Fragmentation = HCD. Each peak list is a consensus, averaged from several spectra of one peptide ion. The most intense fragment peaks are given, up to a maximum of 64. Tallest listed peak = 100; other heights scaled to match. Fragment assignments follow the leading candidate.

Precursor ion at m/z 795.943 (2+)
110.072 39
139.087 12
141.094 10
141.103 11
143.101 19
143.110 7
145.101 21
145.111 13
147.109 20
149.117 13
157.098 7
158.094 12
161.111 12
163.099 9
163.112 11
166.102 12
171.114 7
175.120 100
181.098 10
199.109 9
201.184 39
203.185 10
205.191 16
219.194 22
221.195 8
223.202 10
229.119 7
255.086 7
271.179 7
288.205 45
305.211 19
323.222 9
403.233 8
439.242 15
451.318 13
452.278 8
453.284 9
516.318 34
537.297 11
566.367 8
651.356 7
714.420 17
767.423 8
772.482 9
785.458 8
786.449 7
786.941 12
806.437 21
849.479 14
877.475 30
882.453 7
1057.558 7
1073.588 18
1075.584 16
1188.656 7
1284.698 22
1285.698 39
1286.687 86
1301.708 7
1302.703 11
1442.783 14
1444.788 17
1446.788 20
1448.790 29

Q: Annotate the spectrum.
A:
  175.120 y1 +R
  403.233 y3 +VE
  516.318 y4 +I
  714.420 y6 +PT
  785.458 y7 +A
  806.437 b4
  877.475 b5 +A
  1075.584 b7 +PT
  1188.656 b8 +I
  158.094 y1-NH3
  849.479 a5
  786.941 p-H2O^2
  305.211 tag ion
  786.449 y7+i

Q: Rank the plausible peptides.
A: [+304.2054]-Q[-17.0265]LYNAPTIVER (confidence 99%)